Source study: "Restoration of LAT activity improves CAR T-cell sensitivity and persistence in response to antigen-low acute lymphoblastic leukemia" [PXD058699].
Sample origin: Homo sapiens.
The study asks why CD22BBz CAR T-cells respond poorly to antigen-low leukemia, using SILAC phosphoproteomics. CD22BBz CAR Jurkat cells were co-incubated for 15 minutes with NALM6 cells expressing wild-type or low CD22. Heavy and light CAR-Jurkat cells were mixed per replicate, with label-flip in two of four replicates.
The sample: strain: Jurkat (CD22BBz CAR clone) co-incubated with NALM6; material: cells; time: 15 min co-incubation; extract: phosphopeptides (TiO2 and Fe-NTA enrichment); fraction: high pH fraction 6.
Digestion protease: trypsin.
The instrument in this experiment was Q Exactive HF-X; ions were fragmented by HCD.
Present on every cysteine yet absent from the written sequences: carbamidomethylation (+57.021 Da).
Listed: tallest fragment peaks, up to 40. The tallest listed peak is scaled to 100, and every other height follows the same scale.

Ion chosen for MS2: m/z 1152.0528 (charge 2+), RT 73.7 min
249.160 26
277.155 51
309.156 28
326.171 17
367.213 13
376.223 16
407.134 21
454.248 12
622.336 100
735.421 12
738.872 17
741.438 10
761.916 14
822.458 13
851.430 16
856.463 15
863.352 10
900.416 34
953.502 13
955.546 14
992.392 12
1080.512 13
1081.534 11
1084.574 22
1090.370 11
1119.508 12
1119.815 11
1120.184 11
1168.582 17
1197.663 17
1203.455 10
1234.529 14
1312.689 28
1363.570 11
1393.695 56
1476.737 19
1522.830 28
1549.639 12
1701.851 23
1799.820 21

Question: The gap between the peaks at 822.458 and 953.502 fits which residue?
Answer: A residue mass of 131.040, that of methionine (M), matches the observed gap of 131.044.

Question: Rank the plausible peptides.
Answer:
1. IYVQPQT(+79.97)PQSQMSLPASSEK(+4.03) - high

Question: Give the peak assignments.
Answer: {"y3 +SEK(+4.03)": 367.213, "y4 +S": 454.248, "y6 +PA": 622.336, "y7 +L": 735.421, "y8 +S": 822.458, "y9 +M": 953.502, "y11 +SQ": 1168.582, "y13 +PQ": 1393.695, "y16 +PQT(+79.97)": 1799.820, "y16++": 900.416, "b2 +IY": 277.155, "b3 +V": 376.223, "y14-H3PO4": 1476.737, "y14-H3PO4++": 738.872, "y16-H3PO4": 1701.851, "y16-H3PO4++": 851.430, "a2": 249.160, "PQT(+79.97) internal": 407.134}

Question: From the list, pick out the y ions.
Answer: y3, y4, y6, y7, y8, y9, y11, y13 and y16.

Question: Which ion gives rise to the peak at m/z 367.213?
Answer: For m/z 367.213, the assignment is y3: the last 3 residues (SEK), charge 1+.

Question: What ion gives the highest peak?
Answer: Ion: y6. m/z: 622.336. Corresponds to the last 6 residues (PASSEK), charge 1+.

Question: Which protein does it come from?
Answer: BRCA2-interacting transcriptional repressor EMSY (EMSY, Q7Z589), residues 1067 to 1086.